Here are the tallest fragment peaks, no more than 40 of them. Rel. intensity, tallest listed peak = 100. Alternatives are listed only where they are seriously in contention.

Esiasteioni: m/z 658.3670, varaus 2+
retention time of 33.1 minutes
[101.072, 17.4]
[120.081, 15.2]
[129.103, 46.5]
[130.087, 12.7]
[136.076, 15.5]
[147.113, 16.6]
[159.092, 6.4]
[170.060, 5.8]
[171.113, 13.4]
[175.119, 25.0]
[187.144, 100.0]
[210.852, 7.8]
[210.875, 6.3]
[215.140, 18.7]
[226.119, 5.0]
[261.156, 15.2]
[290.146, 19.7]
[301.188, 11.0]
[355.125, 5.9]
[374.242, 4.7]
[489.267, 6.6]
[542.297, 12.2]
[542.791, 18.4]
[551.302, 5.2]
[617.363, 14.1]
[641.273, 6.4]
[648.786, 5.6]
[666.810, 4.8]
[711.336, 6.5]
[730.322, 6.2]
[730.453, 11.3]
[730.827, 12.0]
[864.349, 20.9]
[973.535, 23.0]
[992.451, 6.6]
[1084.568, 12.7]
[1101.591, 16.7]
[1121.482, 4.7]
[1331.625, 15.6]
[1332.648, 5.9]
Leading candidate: TIQNEIKDINK (almost certain)
Elemental formula: C56H98N16O20
Monoisotopic mass: 1314.7143 Da
Matched intensity: 60%
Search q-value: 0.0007
Protein match: Transcription antiterminator, PTS operon regulator (CD630_22710, Q185E2)
Species: Clostridioides difficile
Neutral mass: 1314.719 Da
Stretches of unproven order: T1-I2, N4-E5
Fragment annotation:
187.14,a2
129.10,y1-H2O
973.54,y8
215.14,b2
542.79,y9-NH3^2
101.07,imm Q
1101.59,y9
147.11,y1
261.16,y2
617.36,y5
130.09,y1-NH3
1084.57,y9-NH3
542.30,y9-H2O^2
730.45,y6
489.27,y4
551.30,y9^2
374.24,y3

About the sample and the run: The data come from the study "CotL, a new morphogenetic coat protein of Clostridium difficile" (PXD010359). Sample from Clostridioides difficile 630. The study characterises CotL, a spore coat protein of Clostridioides difficile needed for assembly of the spore coat and exosporium. Shotgun proteomics of purified spores was used to identify spore proteins. Only one run, from strain 630 spores, is deposited here. Sample conditions: strain: 630; material: spores; extract: total spore proteins, urea 8 M. Digestion of the proteins employed trypsin. Instrument and fragmentation method: Q Exactive HF, HCD.